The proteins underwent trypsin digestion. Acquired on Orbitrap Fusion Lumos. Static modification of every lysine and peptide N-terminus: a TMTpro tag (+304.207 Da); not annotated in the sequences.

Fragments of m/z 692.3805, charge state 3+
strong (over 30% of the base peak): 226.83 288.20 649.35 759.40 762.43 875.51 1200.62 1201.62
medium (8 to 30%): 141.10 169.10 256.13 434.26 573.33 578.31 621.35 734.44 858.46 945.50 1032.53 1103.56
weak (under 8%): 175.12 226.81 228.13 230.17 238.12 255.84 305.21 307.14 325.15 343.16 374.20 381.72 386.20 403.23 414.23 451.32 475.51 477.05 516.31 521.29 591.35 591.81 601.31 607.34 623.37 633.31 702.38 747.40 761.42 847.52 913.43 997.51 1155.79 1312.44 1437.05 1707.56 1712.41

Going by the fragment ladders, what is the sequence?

The precursor m/z of 692.3805 at charge 3+ translates to a neutral mass of 2074.120 Da.

Reading from the C-terminal end, the y series starts at water plus a proton (19.018):
y1 175.12: +156.10 = R
y2 288.20: +113.08 = L/I
y3 403.23: +115.03 = D
y4 516.31: +113.08 = L/I
y5 573.33: +57.02 = G
y6 702.38: +129.05 = E
y7 759.40: +57.02 = G
y8 858.46: +99.06 = V
y9 945.50: +87.04 = S
y10 1032.53: +87.03 = S
y11 1103.56: +71.03 = A
y12 1200.62: +97.06 = P
Spacing between the final y ion and MH+: 874.51 = a gap, not read here

Stepping through the b ions from the N-terminus, beginning from a proton (1.007):
b1 434.26: +433.25 = E with the terminal +304.21
b2 521.29: +87.03 = S
b3 578.31: +57.02 = G
b4 649.35: +71.04 = A
b5 762.43: +113.08 = L/I
b6 875.51: +113.08 = L/I

The match is ESGALLPASSVGEGLDLR (calculated mass 2074.123 Da). The steps do not tell L from I, so the letters chosen there are not shown by the ladders.

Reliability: 99%
Peaks accounted for:
mz,ion
175.12,y1
288.20,y2
403.23,y3
516.31,y4
573.33,y5
702.38,y6
759.40,y7
858.46,y8
945.50,y9
1032.53,y10
1103.56,y11
1200.62,y12
434.26,b1
521.29,b2
578.31,b3
649.35,b4
762.43,b5
875.51,b6
386.20,y3-NH3
591.81,y12-H2O 2+
621.35,a4
734.44,a5
847.52,a6
141.10,int. PA-CO
169.10,int. PA
238.12,int. PAS-H2O
256.13,int. PAS
343.16,int. PASS
305.21,tag ion
1201.62,y12 iso1